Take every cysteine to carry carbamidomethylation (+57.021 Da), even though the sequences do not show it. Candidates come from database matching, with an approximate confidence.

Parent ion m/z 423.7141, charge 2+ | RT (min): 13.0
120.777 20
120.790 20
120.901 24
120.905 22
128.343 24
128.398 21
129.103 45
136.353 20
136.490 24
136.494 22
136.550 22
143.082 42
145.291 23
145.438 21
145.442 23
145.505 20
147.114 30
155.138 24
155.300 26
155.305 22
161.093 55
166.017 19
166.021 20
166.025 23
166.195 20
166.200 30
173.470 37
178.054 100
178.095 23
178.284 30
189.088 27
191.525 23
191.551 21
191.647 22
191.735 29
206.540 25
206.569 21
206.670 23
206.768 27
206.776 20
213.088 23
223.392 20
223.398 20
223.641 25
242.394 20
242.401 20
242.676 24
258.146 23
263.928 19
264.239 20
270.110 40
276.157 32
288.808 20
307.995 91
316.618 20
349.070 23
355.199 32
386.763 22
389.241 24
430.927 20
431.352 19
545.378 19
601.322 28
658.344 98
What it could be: {"STGPDIEK": "98%"}
Modified residues: none | Molecular formula: C35H59N9O15 | Calculated mass: 845.4131 Da | Intensity explained: 20% | Bond coverage: 5 of 7 | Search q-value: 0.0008 | Protein: Carbon monoxide dehydrogenase (acsA, Q1PYY8) | Protein positions: 269-276 | Protein's organism: Kuenenia stuttgartiensis | Precursor neutral mass: 845.414 Da | Peptide ends: one end was not made by the enzyme | Order not shown by the fragments: S1-T2, P4-D5
Identified fragments: 129.103 -> y1-H2O; 147.114 -> y1; 161.093 -> a2; 189.088 -> b2; 258.146 -> y2-H2O; 276.157 -> y2; 389.241 -> y3; 601.322 -> y5; 658.344 -> y6

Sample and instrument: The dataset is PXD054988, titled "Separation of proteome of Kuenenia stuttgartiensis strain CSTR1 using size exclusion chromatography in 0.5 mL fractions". Organism of origin: Candidatus Kuenenia stuttgartensis. Sample conditions: run type: fraction series; strain: CSTR1; material: cell extract; extract: size exclusion fraction F3 (0.5 mL); fraction: F3. Peptides were produced with trypsin as the protease. Instrument: Orbitrap Fusion; fragmentation: HCD.